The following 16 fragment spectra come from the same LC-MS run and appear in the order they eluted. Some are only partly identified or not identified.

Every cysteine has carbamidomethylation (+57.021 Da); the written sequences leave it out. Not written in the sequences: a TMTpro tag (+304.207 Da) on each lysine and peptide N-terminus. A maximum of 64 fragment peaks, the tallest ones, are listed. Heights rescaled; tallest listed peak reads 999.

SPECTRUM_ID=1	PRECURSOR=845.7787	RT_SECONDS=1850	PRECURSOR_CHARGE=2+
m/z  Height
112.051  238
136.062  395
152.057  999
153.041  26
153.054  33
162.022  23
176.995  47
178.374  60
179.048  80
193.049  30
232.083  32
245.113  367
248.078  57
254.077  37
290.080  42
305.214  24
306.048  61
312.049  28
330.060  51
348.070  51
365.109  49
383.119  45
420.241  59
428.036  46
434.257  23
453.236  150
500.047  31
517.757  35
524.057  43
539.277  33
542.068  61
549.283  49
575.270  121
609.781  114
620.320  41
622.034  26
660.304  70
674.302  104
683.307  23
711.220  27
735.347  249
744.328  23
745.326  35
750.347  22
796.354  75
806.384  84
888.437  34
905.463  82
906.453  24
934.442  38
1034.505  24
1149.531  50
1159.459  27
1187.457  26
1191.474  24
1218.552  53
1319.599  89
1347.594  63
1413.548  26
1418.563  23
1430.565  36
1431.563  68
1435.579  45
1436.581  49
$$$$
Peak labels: y1 +C at 179.05, b1 +D at 420.24, b2 +E at 549.28, b3 +A at 620.32, b4 +D at 735.35, b5 +A at 806.38, b6 +Q at 934.44, y2-H2O at 290.08, a6 at 906.45, cleaved tag at 305.21
First choice: DEADAQS[+79.9663]S[+79.9663]DEC
Reliability: 90%
Mods: phosphorylation on S7 and phosphorylation on S8

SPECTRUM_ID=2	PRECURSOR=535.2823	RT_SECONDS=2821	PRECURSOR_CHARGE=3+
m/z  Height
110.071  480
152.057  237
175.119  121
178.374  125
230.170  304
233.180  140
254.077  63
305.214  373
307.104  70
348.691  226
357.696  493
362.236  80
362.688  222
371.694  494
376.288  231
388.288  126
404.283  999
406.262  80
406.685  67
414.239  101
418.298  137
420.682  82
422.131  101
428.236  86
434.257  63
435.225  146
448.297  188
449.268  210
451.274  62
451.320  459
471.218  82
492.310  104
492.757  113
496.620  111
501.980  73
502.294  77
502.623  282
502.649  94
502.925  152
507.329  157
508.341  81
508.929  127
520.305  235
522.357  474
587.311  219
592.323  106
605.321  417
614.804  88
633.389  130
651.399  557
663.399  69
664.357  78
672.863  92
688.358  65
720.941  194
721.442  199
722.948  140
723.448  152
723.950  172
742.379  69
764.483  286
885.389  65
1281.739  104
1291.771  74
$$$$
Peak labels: y1 +K at 451.32, y2 +A at 522.36, y3 +E at 651.40, y4 +L at 764.48, y5^2 +H at 451.27, b5^2 at 420.68, y3-H2O at 633.39, b4-H3PO4 at 605.32, b5-H3PO4 at 742.38, b5-H3PO4^2 at 371.69, b6-H3PO4^2 at 428.24, b7-H3PO4^2 at 492.76, parent-H3PO4^3 at 502.62, Imm-H at 110.07, cleaved tag at 305.21
First choice: SSGS[+79.9663]HLEAK
Reliability: 40%
Could also be: S[+79.9663]SGSHLEAK (confidence 40%); SS[+79.9663]GSHLEAK (confidence 15%)

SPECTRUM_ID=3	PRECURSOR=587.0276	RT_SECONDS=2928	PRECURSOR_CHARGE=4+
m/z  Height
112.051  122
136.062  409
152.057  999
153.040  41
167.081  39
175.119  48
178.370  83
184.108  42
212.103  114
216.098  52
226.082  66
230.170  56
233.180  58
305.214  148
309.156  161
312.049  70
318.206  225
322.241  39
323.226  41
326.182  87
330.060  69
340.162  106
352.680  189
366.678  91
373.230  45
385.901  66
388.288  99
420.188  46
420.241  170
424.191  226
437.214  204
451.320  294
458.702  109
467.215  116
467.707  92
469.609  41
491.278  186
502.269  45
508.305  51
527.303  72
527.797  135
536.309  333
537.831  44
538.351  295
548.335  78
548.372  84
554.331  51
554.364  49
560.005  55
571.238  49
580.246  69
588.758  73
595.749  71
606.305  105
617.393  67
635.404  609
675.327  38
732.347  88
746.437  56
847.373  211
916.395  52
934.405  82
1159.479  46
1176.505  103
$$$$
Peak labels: y1 +K at 451.32, y2 +S at 538.35, y3 +P at 635.40, y3^2 at 318.21, y7^2 at 536.31, b1 +D at 420.24, b2 +A at 491.28, b3 +D at 606.31, y3-H2O at 617.39, y4-NH3 at 746.44, y4-H2O^2 at 373.23, y7-H2O^2 at 527.30, y7-NH3^2 at 527.80, b4-H3PO4 at 675.33, b5-H3PO4 at 732.35, b6-H3PO4 at 847.37, b7-H3PO4 at 934.41, b9-H3PO4 at 1176.51, int. NPP at 309.16, int. QNP at 340.16, int. QNPP at 437.21, cleaved tag at 305.21
First choice: DADS[+79.9663]GDSQNPPNQPSK
Reliability: 99%
Mods: phosphorylation on S4

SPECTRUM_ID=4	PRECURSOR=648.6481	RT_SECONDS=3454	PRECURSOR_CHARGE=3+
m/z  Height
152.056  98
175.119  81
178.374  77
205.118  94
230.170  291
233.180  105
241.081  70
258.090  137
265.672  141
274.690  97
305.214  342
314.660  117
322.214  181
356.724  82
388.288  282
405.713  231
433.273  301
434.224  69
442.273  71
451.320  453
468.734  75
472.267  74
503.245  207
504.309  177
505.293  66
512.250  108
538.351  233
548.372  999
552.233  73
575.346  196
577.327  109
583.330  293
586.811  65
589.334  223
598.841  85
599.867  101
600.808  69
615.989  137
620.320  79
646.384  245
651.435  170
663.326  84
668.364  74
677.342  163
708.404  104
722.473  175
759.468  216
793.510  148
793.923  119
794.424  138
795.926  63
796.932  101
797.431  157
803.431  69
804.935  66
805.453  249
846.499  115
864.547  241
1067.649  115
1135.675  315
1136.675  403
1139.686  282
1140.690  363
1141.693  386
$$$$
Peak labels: y1 +K at 451.32, y2 +P at 548.37, y2^2 at 274.69, y3 +C at 708.40, y4 +P at 805.45, b2^2 +RS[+79.9663] at 314.66, b2-H3PO4^2 at 265.67, b3-H3PO4^2 at 322.21, b4-H3PO4^2 at 405.71, b5-H3PO4^2 at 434.22, parent-H3PO4^3 at 615.99, cleaved tag at 305.21
First choice: RS[+79.9663]LS[+79.9663]GSSPCPK
Reliability: 98%
Mods: phosphorylation on S2 and phosphorylation on S4
Probable co-eluting peptide: QAAALSK/2 at m/z 648.91, with b2 at 504.31, y2 at 538.35, b3 at 575.35, b4 at 646.38, y3 at 651.44, y4 at 722.47, b5 at 759.47, y5 at 793.51, b6 at 846.50, y6 at 864.55

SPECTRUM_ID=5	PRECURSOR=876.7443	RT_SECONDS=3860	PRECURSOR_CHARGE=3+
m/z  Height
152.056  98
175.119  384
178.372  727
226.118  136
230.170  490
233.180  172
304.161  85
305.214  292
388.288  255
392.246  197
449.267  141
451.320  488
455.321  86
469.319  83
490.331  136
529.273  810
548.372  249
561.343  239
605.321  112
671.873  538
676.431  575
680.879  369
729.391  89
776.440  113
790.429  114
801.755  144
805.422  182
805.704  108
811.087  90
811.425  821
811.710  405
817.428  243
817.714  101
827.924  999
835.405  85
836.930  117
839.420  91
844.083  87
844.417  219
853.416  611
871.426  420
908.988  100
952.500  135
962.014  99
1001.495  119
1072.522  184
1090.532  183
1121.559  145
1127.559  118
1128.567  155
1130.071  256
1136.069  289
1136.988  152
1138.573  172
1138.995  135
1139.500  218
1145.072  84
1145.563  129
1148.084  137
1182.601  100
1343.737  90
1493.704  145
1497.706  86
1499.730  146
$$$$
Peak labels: y1 +R at 175.12, y2 +E at 304.16, y4 +PQ at 529.27, b1 +S at 392.25, b2 +G at 449.27, b10^2 at 839.42, y8-H3PO4 at 853.42, y10-H3PO4^2 at 671.87, y11-H3PO4^2 at 729.39, b4-H3PO4 at 605.32, b8-H3PO4 at 1090.53, b10-H3PO4^2 at 790.43, b14-H3PO4^2 at 1001.50, parent-H3PO4^3 at 844.08, cleaved tag at 305.21, parent-H3PO4^3+i at 844.42
First choice: SGSS[+79.9663]QELDGKPSAS[+79.9663]PQER
Reliability: 45%
Could also be: SGS[+79.9663]SQELDGKPSAS[+79.9663]PQER (confidence 40%); SGSS[+79.9663]QELDGKPS[+79.9663]ASPQER (confidence 5%); SGS[+79.9663]SQELDGKPS[+79.9663]ASPQER (confidence 5%)

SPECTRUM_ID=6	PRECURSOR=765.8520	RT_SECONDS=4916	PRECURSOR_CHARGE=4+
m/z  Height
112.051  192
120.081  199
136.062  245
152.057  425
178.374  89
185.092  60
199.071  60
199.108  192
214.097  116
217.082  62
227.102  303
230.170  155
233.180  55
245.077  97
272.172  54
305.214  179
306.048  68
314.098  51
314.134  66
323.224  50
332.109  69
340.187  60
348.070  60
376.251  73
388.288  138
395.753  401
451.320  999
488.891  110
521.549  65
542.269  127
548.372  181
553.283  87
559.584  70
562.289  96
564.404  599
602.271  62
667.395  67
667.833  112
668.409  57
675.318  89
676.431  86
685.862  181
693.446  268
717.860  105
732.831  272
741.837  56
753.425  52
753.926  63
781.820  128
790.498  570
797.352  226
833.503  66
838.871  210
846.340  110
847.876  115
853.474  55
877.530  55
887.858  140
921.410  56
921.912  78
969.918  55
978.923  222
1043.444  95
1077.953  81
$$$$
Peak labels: y1 +K at 451.32, y2 +L at 564.40, y3 +E at 693.45, y4 +P at 790.50, y4^2 at 395.75, y5 +S at 877.53, b6^2 at 602.27, b9^2 +EDD at 781.82, b9^3 at 521.55, b10^2 +E at 846.34, b3-H3PO4 at 667.40, b4-H3PO4 at 853.47, b6-H3PO4^2 at 553.28, b8-H3PO4^2 at 675.32, b9-H3PO4^2 at 732.83, b10-H3PO4^2 at 797.35, b11-H3PO4^2 at 847.88, b11-H2O^2 at 887.86, b12-H3PO4^2 at 921.41, b13-H3PO4^2 at 978.92, b14-H3PO4^2 at 1043.44, int. SP at 185.09, int. ES-H2O at 199.07, int. PE-CO at 199.11, int. ES at 217.08, int. PE at 227.10, int. DE at 245.08, int. DES-H2O at 314.10, int. ESP at 314.13, int. DES at 332.11, int. PEL at 340.19, Imm-F at 120.08, cleaved tag at 305.21, b12-H3PO4^2+i at 921.91
First choice: RHS[+79.9663]WHDEDDETFDESPELK
Reliability: 99%
Mods: phosphorylation on S3

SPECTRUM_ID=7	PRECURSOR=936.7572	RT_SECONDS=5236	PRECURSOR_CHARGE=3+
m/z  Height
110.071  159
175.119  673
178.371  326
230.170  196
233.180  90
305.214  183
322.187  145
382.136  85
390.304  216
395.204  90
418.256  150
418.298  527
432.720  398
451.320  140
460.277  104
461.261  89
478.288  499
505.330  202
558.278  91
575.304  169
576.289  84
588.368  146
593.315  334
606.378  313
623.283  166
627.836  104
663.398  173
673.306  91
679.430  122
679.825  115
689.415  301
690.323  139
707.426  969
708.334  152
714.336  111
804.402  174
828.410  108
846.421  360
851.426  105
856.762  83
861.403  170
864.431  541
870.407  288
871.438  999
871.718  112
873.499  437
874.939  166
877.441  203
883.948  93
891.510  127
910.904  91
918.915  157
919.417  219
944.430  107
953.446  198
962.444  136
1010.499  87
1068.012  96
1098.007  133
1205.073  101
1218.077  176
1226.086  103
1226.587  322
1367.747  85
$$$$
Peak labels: y1 +R at 175.12, y3 +FR at 478.29, y4 +D at 593.32, y7 +GVD at 864.43, y7^2 at 432.72, y10^2 +HED at 623.28, y11^2 +L at 679.83, b1 +L at 418.30, b2 +S at 505.33, b3 +T at 606.38, b4 +T at 707.43, y3-H2O at 460.28, y3-NH3 at 461.26, y4-H2O at 575.30, y4-NH3 at 576.29, y6-H2O^2 at 395.20, y7-H2O at 846.42, y12-H3PO4^2 at 714.34, y15-H3PO4^2 at 870.41, b3-H2O at 588.37, b4-H2O at 689.42, b6-H3PO4 at 873.50, a1 at 390.30, a4 at 679.43, int. HED at 382.14, Imm-H at 110.07, cleaved tag at 305.21
First choice: LSTTPS[+79.9663]PTNS[+79.9663]LHEDGVDDFRR
Reliability: 90%
Could also be: LSTTPSPT[+79.9663]NS[+79.9663]LHEDGVDDFRR (confidence 10%)
Mods: phosphorylation on S6 and phosphorylation on S10

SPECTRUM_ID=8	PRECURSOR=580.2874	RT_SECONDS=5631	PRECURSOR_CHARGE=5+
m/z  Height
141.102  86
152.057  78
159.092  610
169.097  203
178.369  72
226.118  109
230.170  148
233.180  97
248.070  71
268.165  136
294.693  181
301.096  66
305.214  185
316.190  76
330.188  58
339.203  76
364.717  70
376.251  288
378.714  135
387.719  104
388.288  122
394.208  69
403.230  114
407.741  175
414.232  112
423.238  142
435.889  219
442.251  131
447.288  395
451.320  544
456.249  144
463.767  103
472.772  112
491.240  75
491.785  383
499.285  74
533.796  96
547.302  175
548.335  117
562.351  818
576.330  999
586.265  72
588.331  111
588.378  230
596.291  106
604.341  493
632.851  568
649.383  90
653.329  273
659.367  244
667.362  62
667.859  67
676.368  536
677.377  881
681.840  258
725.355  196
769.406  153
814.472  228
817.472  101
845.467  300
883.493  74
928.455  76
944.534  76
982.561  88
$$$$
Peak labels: y1 +K at 451.32, y2 +H at 588.38, y2^2 at 294.69, y4 +PE at 814.47, y4^2 at 407.74, y5^2 +S[+79.9663] at 491.24, y8^2 +PQV at 653.33, y8^3 at 435.89, y9^2 +G at 681.84, y10^2 +S at 725.36, b1 +A at 376.25, b2 +A at 447.29, b3 +E at 576.33, b4 +T at 677.38, b6 +PA at 845.47, b7 +V at 944.53, y5-H3PO4 at 883.49, y5-H3PO4^2 at 442.25, y6-H3PO4 at 982.56, y6-H3PO4^2 at 491.79, y7-NH3^2 at 596.29, y8-H3PO4^2 at 604.34, y9-H3PO4^2 at 632.85, y10-H3PO4^2 at 676.37, y11-H3PO4^2 at 769.41, y14-H3PO4^2 at 928.46, b4-H2O at 659.37, a3 at 548.34, a4 at 649.38, a6 at 817.47, int. PA-CO at 141.10, int. PA at 169.10, int. PQ at 226.12, int. SC at 248.07, int. PAV at 268.17, int. PAVA at 339.20, int. PAVASC at 586.27, Imm-W at 159.09, cleaved tag at 305.21
First choice: AAETPAVASCWSGPQVS[+79.9663]PEHK
Reliability: 99%
Mods: phosphorylation on S17

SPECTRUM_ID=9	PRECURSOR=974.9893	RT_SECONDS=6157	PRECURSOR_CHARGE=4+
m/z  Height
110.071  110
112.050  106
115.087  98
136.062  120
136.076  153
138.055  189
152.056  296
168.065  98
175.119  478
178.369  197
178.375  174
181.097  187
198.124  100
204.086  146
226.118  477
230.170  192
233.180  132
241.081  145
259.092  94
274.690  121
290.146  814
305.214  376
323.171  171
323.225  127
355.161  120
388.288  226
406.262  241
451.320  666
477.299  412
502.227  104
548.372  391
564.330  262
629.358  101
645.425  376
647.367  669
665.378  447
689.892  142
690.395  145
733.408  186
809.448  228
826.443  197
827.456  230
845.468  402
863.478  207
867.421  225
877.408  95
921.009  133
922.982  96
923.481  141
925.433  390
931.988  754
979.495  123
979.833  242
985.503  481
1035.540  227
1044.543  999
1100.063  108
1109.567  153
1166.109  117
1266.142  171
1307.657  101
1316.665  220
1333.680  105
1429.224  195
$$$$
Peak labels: y1 +R at 175.12, y2 +D at 290.15, y4 +PD at 502.23, y12^2 at 689.89, y13^2 +S at 733.41, y15^2 +GE at 826.44, y17^2 +PN at 931.99, y19^2 +PQ at 1044.54, y24^2 at 1266.14, y25^2 +T at 1316.67, y27^2 +PQ at 1429.22, y28^3 +P at 985.50, b1 +T at 406.26, b2 +A at 477.30, b3 +S at 564.33, b4 +T at 665.38, y17-H2O^2 at 922.98, y17-NH3^2 at 923.48, y19-H2O^2 at 1035.54, y20-H2O^2 at 1100.06, y25-H2O^2 at 1307.66, b4-H2O at 647.37, b6-H3PO4 at 845.47, b6-H2O at 925.43, int. PQ-CO at 198.12, int. PQ at 226.12, int. PPQ at 323.17, int. EPQ at 355.16, cleaved tag at 305.21, y12^2+i at 690.40
First choice: TASTPT[+79.9663]PPQTGGSLEPQPNGESPQVAVIIRPDDR
Reliability: 60%
Could also be: TASTPTPPQT[+79.9663]GGSLEPQPNGESPQVAVIIRPDDR (confidence 15%); TAST[+79.9663]PTPPQTGGSLEPQPNGESPQVAVIIRPDDR (confidence 10%)

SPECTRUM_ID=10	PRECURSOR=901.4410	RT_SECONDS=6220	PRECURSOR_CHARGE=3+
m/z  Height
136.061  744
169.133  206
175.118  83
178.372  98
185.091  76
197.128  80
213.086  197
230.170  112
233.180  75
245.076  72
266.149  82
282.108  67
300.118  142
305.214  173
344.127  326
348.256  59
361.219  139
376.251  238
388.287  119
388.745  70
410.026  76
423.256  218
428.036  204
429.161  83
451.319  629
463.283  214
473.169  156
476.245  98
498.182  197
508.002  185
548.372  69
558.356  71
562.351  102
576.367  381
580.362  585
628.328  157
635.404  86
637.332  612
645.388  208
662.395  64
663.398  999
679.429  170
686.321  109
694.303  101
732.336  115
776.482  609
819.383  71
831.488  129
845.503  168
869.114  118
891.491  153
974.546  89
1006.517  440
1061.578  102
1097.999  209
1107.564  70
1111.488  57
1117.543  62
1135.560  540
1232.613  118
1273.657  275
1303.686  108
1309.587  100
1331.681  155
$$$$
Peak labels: y1 +K at 451.32, y2 +E at 580.36, y3 +V at 679.43, y4 +P at 776.48, y4^2 at 388.75, y9^2 at 686.32, b1 +A at 376.25, b2 +S at 463.28, b3 +L at 576.37, b4 +S at 663.40, b6 +PM at 891.49, b7 +D at 1006.52, b8 +E at 1135.56, b9 +P at 1232.61, b10 +V at 1331.68, y2-H2O at 562.35, y5-H3PO4 at 845.50, y5-H3PO4^2 at 423.26, y6-H3PO4 at 974.55, y7-H3PO4 at 1061.58, y9-H3PO4 at 1273.66, y9-H3PO4^2 at 637.33, b3-H2O at 558.36, b4-H2O at 645.39, b8-H2O at 1117.54, a1 at 348.26, a3 at 548.37, a4 at 635.40, a8 at 1107.56, a10 at 1303.69, int. PV-CO at 169.13, int. SP at 185.09, int. PV at 197.13, int. PD at 213.09, int. DE at 245.08, int. PDS-H2O at 282.11, int. PDS at 300.12, int. PMD at 344.13, int. PDSE at 429.16, int. PMDE at 473.17, cleaved tag at 305.21
First choice: ASLSPMDEPVPDSES[+79.9663]PVEK
Reliability: 98%
Mods: phosphorylation on S15

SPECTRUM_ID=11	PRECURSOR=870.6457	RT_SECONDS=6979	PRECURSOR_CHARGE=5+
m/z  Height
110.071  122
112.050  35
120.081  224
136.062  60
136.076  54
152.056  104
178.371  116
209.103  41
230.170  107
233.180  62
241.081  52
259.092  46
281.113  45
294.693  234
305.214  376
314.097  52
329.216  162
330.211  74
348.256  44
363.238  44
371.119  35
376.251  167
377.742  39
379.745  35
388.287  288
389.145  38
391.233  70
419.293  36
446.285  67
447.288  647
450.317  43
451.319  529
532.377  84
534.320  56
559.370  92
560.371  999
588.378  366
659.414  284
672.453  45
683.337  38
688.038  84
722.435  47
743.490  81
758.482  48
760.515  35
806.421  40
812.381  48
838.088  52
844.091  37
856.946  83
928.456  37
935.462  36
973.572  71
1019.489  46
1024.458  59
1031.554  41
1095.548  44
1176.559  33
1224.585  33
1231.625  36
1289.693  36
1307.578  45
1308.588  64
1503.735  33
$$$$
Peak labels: y1 +K at 451.32, y2 +H at 588.38, y2^2 at 294.69, y3 +A at 659.41, y3^2 at 330.21, y4 +V at 758.48, y4^2 at 379.75, y7 +GGT at 973.57, y10 +ANM at 1289.69, b1 +A at 376.25, b2 +A at 447.29, b3 +I at 560.37, b20^3 at 838.09, b16-H3PO4^2 at 1031.55, a1 at 348.26, a2 at 419.29, a3 at 532.38, int. AH at 209.10, int. EE-H2O at 241.08, int. EE at 259.09, int. PPPV at 391.23, int. PPPVYE at 683.34, Imm-H at 110.07, Imm-F at 120.08, Imm-Y at 136.08, cleaved tag at 305.21
First choice: AAIPPPVYEEPDRPRS[+79.9663]PTGPSNSFLANMGGTVAHK
Reliability: 75%

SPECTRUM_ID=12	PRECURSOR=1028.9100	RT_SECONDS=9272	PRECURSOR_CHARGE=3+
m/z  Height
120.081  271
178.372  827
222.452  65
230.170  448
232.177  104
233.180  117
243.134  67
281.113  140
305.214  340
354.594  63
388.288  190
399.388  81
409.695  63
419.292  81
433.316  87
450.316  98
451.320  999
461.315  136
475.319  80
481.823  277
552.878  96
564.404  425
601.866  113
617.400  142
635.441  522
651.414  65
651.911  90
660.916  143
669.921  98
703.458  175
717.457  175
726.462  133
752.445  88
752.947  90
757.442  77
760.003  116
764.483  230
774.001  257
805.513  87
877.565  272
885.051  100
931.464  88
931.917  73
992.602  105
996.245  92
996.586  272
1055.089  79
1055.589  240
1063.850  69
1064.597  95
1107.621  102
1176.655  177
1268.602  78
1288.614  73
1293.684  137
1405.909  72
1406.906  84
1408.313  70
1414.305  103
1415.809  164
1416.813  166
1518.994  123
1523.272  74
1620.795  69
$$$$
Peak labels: y1 +K at 451.32, y2 +L at 564.40, y3 +A at 635.44, y4 +E at 764.48, y5 +L at 877.57, y6 +D at 992.60, y7 +D at 1107.62, y9 +GE at 1293.68, b1 +R at 461.32, b3-H3PO4^2 at 481.82, b6-H3PO4^2 at 617.40, b7-H3PO4^2 at 660.92, b8-H3PO4^2 at 717.46, b8-H2O^2 at 757.44, b9-H3PO4^2 at 774.00, b14-H3PO4^2 at 1055.59, b16-H3PO4^2 at 1176.66, a1 at 433.32, parent-H3PO4^3 at 996.25, int. LE at 243.13, Imm-F at 120.08, cleaved tag at 305.21, parent-H3PO4^3+i at 996.59
First choice: RKS[+79.9663]GITSLLFGEDDLEALK
Reliability: 85%
Could also be: RKSGIT[+79.9663]SLLFGEDDLEALK (confidence 10%)
Mods: phosphorylation on S3

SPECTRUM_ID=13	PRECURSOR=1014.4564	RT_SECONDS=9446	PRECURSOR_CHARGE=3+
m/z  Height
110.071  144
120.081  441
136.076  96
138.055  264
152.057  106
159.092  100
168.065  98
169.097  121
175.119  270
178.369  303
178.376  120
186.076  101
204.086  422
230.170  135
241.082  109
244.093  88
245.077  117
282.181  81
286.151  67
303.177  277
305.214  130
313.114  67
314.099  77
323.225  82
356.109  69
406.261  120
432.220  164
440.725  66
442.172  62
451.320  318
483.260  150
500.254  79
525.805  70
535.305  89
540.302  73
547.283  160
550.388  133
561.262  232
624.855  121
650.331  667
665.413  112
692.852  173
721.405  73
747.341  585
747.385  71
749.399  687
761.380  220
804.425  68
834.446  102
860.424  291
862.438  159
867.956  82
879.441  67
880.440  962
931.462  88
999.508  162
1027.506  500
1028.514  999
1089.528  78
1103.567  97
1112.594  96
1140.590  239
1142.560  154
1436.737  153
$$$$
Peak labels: y1 +R at 175.12, y2 +Q at 303.18, y3 +E at 432.22, y4 +E at 561.26, y5 +W at 747.34, y6 +L at 860.42, y7 +A at 931.46, y8 +P at 1028.51, y9 +N at 1142.56, b1 +T at 406.26, b2 +E at 535.31, b3 +D at 650.33, b4 +V at 749.40, b5 +M at 880.44, b6 +F at 1027.51, b7 +I at 1140.59, y2-NH3 at 286.15, a4 at 721.41, a6 at 999.51, a7 at 1112.59, int. PA at 169.10, int. NE at 244.09, int. ED at 245.08, int. PAL at 282.18, int. ALWE at 500.25, Imm-F at 120.08, Imm-W at 159.09, cleaved tag at 305.21
First choice: TEDVMFISDNES[+79.9663]FNPALWEEQR
Reliability: 55%
Could also be: TEDVMFIS[+79.9663]DNESFNPALWEEQR (confidence 40%)

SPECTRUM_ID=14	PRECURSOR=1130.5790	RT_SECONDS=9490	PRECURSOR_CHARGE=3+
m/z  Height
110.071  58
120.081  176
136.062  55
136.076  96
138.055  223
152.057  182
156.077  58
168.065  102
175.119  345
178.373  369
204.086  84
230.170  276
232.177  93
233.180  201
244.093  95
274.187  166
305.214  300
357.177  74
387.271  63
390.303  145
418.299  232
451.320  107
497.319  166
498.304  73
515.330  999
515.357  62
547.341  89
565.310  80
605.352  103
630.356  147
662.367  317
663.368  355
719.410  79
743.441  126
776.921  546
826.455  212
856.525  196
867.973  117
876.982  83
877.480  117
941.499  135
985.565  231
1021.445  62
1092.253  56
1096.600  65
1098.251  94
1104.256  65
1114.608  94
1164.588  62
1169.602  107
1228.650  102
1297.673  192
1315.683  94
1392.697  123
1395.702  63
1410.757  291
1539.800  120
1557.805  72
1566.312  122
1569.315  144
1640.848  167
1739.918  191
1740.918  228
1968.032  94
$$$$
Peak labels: y1 +R at 175.12, y2 +V at 274.19, y3 +L at 387.27, y4 +Q at 515.33, y5 +D at 630.36, y6 +L at 743.44, y7 +L at 856.53, y8 +E at 985.57, y9 +E at 1114.61, y10 +N at 1228.65, b1 +L at 418.30, b2 +E at 547.34, b3 +D at 662.37, b5^2 +KD at 605.35, b7^2 +DL at 719.41, b8^2 +D at 776.92, b9^2 +V at 826.46, b10^2 +T at 876.98, b11^2 +E at 941.50, y4-H2O at 497.32, y4-NH3 at 498.30, y9-H2O at 1096.60, y11-H3PO4 at 1297.67, y12-H3PO4 at 1410.76, y13-H3PO4 at 1539.80, y14-H3PO4 at 1640.85, y15-H3PO4 at 1739.92, y17-H3PO4 at 1968.03, b10-H2O^2 at 867.97, a1 at 390.30, int. NE at 244.09, int. LDQ at 357.18, cleaved tag at 305.21, b10^2+i at 877.48, y15-H3PO4+i at 1740.92
First choice: LEDKDDLDVTELS[+79.9663]NEELLDQLVR
Reliability: 99%
Mods: phosphorylation on S13

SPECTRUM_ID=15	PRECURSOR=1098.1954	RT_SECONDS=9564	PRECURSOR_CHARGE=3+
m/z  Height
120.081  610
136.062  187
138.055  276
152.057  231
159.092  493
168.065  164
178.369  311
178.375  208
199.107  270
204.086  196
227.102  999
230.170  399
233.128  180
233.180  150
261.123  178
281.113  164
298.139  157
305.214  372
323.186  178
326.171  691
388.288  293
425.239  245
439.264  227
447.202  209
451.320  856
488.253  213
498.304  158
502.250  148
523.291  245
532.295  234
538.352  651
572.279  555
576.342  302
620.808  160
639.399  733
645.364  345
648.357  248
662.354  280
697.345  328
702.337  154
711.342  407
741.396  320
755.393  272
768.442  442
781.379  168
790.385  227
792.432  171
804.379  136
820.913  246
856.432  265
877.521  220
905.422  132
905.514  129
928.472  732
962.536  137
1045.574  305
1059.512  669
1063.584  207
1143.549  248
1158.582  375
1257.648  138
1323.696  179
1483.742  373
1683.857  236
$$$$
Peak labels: y1 +K at 451.32, y2 +S at 538.35, y3 +T at 639.40, y4 +E at 768.44, y5 +C at 928.47, y6 +M at 1059.51, y7 +V at 1158.58, y8 +V at 1257.65, y10 +PE at 1483.74, b2 +RD at 576.34, b5^2 +S[+79.9663]FI at 502.25, b9^2 at 711.34, b10^2 +W at 804.38, b12^2 +MA at 905.42, b3-H3PO4 at 645.36, b3-H3PO4^2 at 323.19, b4-H3PO4 at 792.43, b5-H3PO4 at 905.51, b6-H3PO4 at 962.54, b7-H3PO4 at 1063.58, b7-H2O at 1143.55, b7-H3PO4^2 at 532.30, b7-H2O^2 at 572.28, b8-H2O^2 at 620.81, b9-H3PO4 at 1323.70, b9-H3PO4^2 at 662.35, b9-H2O^2 at 702.34, b10-H3PO4^2 at 755.39, b11-H3PO4^2 at 820.91, b12-H3PO4^2 at 856.43, int. TP at 199.11, int. PE at 227.10, int. PY-CO at 233.13, int. PY at 261.12, int. APE at 298.14, int. PEV at 326.17, int. PEVV at 425.24, int. PYW at 447.20, Imm-F at 120.08, Imm-W at 159.09, cleaved tag at 305.21
First choice: RDS[+79.9663]FIGTPYWMAPEVVMCETSK
Reliability: 99%
Mods: phosphorylation on S3

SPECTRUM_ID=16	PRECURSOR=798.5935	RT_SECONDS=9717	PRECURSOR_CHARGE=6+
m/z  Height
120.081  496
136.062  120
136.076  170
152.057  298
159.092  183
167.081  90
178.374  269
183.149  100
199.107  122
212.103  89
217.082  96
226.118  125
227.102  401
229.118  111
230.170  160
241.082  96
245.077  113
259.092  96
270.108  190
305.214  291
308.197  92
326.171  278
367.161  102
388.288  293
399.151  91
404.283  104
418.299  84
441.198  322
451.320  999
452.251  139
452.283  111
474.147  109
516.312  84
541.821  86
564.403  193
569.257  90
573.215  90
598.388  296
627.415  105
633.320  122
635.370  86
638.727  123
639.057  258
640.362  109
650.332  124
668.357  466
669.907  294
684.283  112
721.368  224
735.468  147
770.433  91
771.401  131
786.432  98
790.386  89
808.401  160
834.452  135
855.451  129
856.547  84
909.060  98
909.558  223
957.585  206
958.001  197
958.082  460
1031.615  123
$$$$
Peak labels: y1 +K at 451.32, y2 +L at 564.40, y4 +GN at 735.47, y8 at 1031.62, y8^2 at 516.31, y11^2 +PPL at 669.91, b1 +F at 452.28, b3 +TS at 640.36, b5 +SQ at 855.45, int. PGA at 226.12, int. PPL at 308.20, int. PPK at 627.42, Imm-F at 120.08, cleaved tag at 305.21
First choice: FTSSQTQS[+79.9663]PTPPKPPSPSFELGLSNFPPLPGAAGNLK
Reliability: 25%
Could also be: FTSSQTQSPTPPKPPS[+79.9663]PSFELGLSNFPPLPGAAGNLK (confidence 15%); FTSSQTQSPT[+79.9663]PPKPPSPSFELGLSNFPPLPGAAGNLK (confidence 5%)

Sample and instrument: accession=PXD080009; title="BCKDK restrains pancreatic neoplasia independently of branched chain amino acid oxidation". Organism: Mus musculus. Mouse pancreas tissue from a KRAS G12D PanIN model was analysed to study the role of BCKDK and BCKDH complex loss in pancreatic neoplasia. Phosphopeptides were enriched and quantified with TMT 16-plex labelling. The sample: material: pancreas tissue; extract: phosphopeptide enrichment (Fe-NTA). Proteolysis was carried out with trypsin. Precursors were fragmented using HCD; instrument: Orbitrap Fusion Lumos.